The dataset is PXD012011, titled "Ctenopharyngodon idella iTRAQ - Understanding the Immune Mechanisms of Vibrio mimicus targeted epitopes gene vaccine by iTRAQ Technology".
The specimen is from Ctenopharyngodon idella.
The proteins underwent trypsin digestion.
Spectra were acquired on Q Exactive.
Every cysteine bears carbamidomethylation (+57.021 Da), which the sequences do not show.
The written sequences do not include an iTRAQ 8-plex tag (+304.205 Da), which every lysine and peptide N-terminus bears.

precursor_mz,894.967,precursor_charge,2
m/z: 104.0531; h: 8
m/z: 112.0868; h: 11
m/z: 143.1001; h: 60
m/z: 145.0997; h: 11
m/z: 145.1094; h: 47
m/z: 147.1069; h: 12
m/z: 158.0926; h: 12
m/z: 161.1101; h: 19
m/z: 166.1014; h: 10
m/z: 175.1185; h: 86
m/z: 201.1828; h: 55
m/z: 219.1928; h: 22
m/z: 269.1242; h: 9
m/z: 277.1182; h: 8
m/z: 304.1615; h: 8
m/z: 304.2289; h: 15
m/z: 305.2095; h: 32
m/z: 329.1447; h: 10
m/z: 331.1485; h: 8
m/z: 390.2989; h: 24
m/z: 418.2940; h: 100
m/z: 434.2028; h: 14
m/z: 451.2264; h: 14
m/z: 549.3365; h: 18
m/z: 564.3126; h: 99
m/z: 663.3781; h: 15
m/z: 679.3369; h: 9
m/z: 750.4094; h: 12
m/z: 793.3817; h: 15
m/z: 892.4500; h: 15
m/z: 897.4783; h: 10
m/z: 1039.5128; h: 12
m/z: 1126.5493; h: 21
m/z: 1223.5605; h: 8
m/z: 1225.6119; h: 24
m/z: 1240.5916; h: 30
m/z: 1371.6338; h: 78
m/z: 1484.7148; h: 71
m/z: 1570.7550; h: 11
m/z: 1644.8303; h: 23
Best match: IMNSFVNDIFER [secure]
Calculated monoisotopic mass: 1787.9183 Da
Bonds covered: 11 of 11
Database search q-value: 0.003
Protein match: Histone H2B (A0A0D5MCQ9)
Cleavage: one end was not made by the enzyme
Order not fixed by the main ion series: none
Annotation: 175.12 = y1 +R, 304.16 = y2 +E, 451.23 = y3 +F, 564.31 = y4 +I, 679.34 = y5 +D, 793.38 = y6 +N, 892.45 = y7 +V, 1039.51 = y8 +F, 1126.55 = y9 +S, 1240.59 = y10 +N, 1371.63 = y11 +M, 418.29 = b1 +I, 549.34 = b2 +M, 663.38 = b3 +N, 750.41 = b4 +S, 897.48 = b5 +F, 1225.61 = b8 +VND, 158.09 = y1-NH3, 434.20 = y3-NH3, 1223.56 = y10-NH3, 390.30 = a1, 277.12 = int FE, 329.14 = int VND, 104.05 = imm M, 112.09 = imm R-NH3, 305.21 = whole tag